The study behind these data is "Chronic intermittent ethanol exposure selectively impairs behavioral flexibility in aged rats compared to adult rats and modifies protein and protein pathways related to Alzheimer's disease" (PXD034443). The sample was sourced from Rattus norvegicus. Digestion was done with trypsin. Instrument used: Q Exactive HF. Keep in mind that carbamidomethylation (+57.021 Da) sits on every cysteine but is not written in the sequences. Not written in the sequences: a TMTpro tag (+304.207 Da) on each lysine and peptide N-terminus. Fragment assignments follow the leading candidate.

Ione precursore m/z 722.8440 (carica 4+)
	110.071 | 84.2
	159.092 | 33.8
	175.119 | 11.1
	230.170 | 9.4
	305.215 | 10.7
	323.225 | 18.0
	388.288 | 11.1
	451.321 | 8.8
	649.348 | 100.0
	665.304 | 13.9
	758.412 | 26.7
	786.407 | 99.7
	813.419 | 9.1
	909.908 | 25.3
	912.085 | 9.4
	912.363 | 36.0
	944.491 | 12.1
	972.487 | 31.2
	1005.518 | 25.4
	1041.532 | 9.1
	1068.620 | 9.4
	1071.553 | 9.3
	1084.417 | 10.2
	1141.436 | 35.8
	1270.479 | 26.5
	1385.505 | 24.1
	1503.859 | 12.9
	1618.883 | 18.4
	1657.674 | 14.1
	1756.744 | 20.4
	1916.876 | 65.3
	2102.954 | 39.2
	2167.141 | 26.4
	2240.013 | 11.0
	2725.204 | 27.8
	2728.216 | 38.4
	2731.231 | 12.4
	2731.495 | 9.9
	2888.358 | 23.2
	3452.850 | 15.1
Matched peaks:
y1 +R	175.119
y6	665.304
y8 +SC	912.363
y10 +GD	1084.417
y11 +G	1141.436
y12 +E	1270.479
y13 +D	1385.505
y15 +VK	1916.876
y16 +W	2102.954
y17 +H	2240.013
b4	649.348
b5 +H	786.407
b6 +W	972.487
b7 +V	1071.553
b8 +K	1503.859
b9 +D	1618.883
a5	758.412
a6	944.491
parent	2888.358
immonium H	110.071
immonium W	159.092
intact tag	305.215
Peptide candidates:
  SAADHWVKDEGGDSCSGCSVR (99%)
Modifications: only the fixed ones
Calculated mass: 2887.3474 Da
Error: -0.2 ppm
Cleavages seen: 11 of 20
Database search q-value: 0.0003
Stretches of unproven order: S1-D4, G12-D13, S14-C15, S16-V20